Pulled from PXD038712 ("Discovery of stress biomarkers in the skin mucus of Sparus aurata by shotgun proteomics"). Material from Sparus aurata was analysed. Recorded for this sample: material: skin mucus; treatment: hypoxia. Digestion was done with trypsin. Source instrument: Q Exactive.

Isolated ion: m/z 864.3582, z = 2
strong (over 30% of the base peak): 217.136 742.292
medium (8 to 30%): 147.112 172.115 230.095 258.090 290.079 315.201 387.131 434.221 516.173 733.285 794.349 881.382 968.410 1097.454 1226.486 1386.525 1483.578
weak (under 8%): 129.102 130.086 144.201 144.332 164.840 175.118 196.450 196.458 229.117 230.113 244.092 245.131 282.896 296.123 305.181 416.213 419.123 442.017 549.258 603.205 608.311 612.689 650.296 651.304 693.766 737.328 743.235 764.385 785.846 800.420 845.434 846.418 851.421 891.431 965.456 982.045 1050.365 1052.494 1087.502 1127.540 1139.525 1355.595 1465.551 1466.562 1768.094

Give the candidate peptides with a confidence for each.
1. MIPC[Carbamidomethyl]EESSGSTDEGTK, 99%

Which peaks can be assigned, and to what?
y1-H2O at 129.102, y1-NH3 at 130.086, y1 at 147.112, a2 at 217.136, int. PC[Carbamidomethyl]-CO at 230.095, b2 at 245.131, int. PC[Carbamidomethyl] at 258.090, int. C[Carbamidomethyl]E at 290.079, y3 at 305.181, int. PC[Carbamidomethyl]E at 387.131, y4-H2O at 416.213, int. C[Carbamidomethyl]EE at 419.123, y4 at 434.221, int. PC[Carbamidomethyl]EE at 516.173, int. PC[Carbamidomethyl]EES at 603.205, y6 at 650.296, y13^2 at 693.766, y14-H2O^2 at 733.285, y7 at 737.328, y14^2 at 742.292, y8 at 794.349, y9 at 881.382, y10 at 968.410, y11 at 1097.454, y12 at 1226.486, y13 at 1386.525, y14-NH3 at 1466.562, y14 at 1483.578

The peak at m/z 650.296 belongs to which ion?
mz=650.296; ion=y6; description=the last 6 residues (TDEGTK), charge 1+

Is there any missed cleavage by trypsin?
Zero.